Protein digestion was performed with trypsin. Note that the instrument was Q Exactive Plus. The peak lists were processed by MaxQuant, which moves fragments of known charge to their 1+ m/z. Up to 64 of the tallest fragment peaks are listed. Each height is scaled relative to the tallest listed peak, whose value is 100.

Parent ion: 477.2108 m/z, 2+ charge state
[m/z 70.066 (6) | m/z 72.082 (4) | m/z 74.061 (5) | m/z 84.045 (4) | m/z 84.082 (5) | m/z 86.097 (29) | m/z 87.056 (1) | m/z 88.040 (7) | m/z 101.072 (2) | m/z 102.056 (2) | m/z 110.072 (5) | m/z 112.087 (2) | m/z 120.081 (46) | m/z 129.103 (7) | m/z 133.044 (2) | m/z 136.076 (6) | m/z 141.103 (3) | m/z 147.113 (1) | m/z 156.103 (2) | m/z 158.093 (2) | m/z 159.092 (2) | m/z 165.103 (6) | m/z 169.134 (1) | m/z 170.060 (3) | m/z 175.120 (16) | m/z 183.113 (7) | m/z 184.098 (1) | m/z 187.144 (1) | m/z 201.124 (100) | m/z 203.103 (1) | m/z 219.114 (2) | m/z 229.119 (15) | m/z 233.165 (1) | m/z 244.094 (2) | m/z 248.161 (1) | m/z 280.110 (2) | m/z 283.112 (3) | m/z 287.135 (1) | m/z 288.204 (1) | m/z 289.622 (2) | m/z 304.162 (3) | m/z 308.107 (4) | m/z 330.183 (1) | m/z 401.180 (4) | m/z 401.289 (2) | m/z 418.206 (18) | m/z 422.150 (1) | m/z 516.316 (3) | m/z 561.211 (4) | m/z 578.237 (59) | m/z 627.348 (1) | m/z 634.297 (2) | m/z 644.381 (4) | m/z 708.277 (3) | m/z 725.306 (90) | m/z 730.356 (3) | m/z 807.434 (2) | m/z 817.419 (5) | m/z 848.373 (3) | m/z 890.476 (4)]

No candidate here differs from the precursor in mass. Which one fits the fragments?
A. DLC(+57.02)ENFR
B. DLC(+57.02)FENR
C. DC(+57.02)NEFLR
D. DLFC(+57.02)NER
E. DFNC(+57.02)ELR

(D)
Series b and y, matched ions: 3 for A, 4 for B, 2 for C, 7 for D and 2 for E.

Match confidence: secure
Interpreted peaks:
175.12  y1 +R
304.16  y2 +E
418.21  y3 +N
578.24  y4 +C(+57.02)
289.62  y4++
725.31  y5 +F
229.12  b2 +DL
158.09  y1-NH3
287.14  y2-NH3
401.18  y3-NH3
561.21  y4-NH3
708.28  y5-NH3
88.04  a1
201.12  a2
244.09  int. NE
280.11  int. FC(+57.02)-CO
308.11  int. FC(+57.02)
422.15  int. FC(+57.02)N
84.05  imm E-H2O
86.10  imm L/I
87.06  imm N
102.06  imm E
112.09  imm R-NH3
120.08  imm F
133.04  imm C(cam)